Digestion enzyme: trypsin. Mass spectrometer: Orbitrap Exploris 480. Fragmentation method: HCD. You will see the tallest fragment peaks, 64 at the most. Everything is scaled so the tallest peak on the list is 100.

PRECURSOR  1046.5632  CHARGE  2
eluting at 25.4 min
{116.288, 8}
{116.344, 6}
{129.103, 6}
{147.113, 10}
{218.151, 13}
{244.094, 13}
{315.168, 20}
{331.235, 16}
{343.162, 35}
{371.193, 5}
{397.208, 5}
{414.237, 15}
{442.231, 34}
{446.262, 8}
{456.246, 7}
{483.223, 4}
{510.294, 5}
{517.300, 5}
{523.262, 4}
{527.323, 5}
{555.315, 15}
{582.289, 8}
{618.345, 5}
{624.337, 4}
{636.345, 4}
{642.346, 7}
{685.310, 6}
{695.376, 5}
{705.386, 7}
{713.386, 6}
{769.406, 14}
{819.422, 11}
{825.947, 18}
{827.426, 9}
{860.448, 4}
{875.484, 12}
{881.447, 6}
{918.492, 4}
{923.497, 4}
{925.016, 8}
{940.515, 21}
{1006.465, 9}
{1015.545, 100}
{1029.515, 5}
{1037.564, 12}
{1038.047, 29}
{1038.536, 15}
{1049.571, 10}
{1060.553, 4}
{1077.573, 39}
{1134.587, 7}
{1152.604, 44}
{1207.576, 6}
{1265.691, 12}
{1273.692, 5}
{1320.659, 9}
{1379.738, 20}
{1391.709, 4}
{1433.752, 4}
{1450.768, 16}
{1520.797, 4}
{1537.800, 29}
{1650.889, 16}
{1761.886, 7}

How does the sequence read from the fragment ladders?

The 2+ precursor ion, m/z 1046.5632, has neutral mass 2091.112 Da.

Beginning at water plus a proton (19.018), read the y ions from the C-terminus:
y1 147.113: +128.095 = K
y2 218.151: +71.038 = A
y3 331.235: +113.084 = L/I
y4 446.262: +115.027 = D
y5 517.300: +71.038 = A
y6 618.345: +101.045 = T
y7 705.386: +87.041 = S
y8 819.422: +114.036 = N
y9 918.492: +99.070 = V
y10 1015.545: +97.053 = P
y11 1152.604: +137.059 = H
y12 1265.691: +113.087 = L/I
y13 1379.738: +114.047 = N
y14 1450.768: +71.030 = A
y15 1537.800: +87.032 = S
y16 1650.889: +113.089 = L/I
Delta mass, final y ion to intact peptide (MH+): 441.23 = a gap, left open

b fragments, read from the N-terminus, starting with one proton (1.007):
b? 244.094: +243.087 = a gap that fits D + Q, or E + N, or G + W (order open)
b? 343.162: +99.068 = V
b? 442.231: +99.069 = V
b? 555.315: +113.084 = L/I
b? 642.346: +87.031 = S
b? 713.386: +71.040 = A
b? 827.426: +114.040 = N
b? 940.515: +113.089 = L/I
b? 1077.573: +137.058 = H
b? 1273.692: +196.119 = a gap that fits P + V (order open)
b? 1761.886: +488.194 = a gap, left open
Subtract the last b ion from the whole peptide (MH+, less water): 312.22 = a gap, left open

These singly charged ions give only part of the sequence: <gap 243.087>VVLSANLHPVNSTADLAK. Any L could be I.

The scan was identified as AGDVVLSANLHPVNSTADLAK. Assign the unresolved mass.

243.087: AGD, 243.086 by calculation
The peptide's calculated mass is 2091.096 Da.

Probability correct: 0.99
Peak annotations:
129.103,y1-H2O
147.113,y1
218.151,y2
244.094,b3
315.168,a4
331.235,y3
343.162,b4
371.193,GDVV internal
414.237,a5
442.231,b5
446.262,y4
517.300,y5
527.323,a6
555.315,b6
618.345,y6
624.337,b7-H2O
642.346,b7
695.376,b8-H2O
705.386,y7
713.386,b8
769.406,y15++
819.422,y8
825.947,y16++
827.426,b9
875.484,y17++
881.447,b18++
918.492,y9
925.016,y18++
940.515,b10
1015.545,y10
1038.047,p-NH3++
1049.571,a11
1060.553,b11-NH3
1077.573,b11
1134.587,y11-H2O
1152.604,y11
1265.691,y12
1273.692,b13
1379.738,y13
1433.752,y14-NH3
1450.768,y14
1537.800,y15
1650.889,y16
1761.886,b18